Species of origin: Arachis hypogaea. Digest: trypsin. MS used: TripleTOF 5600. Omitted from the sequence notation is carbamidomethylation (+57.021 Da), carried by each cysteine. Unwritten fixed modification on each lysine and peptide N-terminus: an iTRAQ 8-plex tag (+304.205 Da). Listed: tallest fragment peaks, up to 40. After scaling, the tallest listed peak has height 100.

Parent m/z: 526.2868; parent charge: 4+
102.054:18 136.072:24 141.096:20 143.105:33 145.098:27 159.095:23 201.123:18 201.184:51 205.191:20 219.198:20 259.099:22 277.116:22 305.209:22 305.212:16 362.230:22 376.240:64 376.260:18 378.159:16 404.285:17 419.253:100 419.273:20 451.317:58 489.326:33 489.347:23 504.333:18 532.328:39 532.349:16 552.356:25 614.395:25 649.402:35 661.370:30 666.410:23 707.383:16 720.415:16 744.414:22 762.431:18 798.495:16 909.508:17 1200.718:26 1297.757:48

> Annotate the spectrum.
451.317 y1 +K | 552.356 y2 +T | 666.410 y3 +N | 419.253 b1 +N | 532.349 b2 +L | 661.370 b3 +E | 762.431 b4 +T | 909.508 b5 +F | 649.402 y3-NH3 | 720.415 y4-NH3 | 744.414 b4-H2O | 504.333 a2 | 102.054 Imm-E | 305.212 tag ion

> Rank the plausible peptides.
NLETFEVDIANTK
Certainty: 0.99

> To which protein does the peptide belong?
indole-3-glycerol-phosphate synthase (Ahy_B02g061400, A0A445AKZ4), residues 312 to 324 (not unique: other genes encoding it, 3).